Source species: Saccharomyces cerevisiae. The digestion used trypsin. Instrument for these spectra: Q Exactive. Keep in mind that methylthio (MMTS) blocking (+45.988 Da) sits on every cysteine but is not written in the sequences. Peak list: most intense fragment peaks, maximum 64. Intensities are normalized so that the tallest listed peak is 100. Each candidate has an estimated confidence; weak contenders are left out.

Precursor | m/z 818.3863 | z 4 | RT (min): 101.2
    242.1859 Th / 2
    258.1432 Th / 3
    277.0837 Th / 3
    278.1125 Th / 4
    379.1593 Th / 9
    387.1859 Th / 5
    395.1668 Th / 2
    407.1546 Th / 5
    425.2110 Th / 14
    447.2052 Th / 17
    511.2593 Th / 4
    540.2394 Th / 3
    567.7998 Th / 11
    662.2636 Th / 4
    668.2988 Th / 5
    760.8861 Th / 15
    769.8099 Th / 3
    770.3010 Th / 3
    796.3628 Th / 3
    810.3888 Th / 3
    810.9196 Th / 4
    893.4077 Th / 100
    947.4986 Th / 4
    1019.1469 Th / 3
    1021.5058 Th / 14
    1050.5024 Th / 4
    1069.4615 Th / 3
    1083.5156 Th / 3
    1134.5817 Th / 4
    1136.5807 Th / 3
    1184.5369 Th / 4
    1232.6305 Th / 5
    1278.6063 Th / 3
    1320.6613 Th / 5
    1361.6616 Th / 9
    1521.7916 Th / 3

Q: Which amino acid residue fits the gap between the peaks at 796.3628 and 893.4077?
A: A gap of 97.0449 fits proline (P), residue mass 97.0528.

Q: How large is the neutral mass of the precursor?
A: First m/z − 1.00728, then × 4: 3269.516 Da.

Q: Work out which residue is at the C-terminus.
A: Residue: arginine (R).

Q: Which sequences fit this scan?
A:
- SQYNEYEEKHDDIVSLADIKPQQDYSR - 99%

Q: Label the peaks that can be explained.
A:
IK internal	242.1859
EK internal	258.1432
YN internal	278.1125
b3	379.1593
EEK internal	387.1859
YNE internal	407.1546
y3	425.2110
y7++	447.2052
y8++	511.2593
y4	540.2394
y9++	567.7998
y5	668.2988
y13++	760.8861
b12++	769.8099
y6	796.3628
y7	893.4077
y25+++	1019.1469
y8	1021.5058
y18++	1050.5024
y9	1134.5817
y11	1320.6613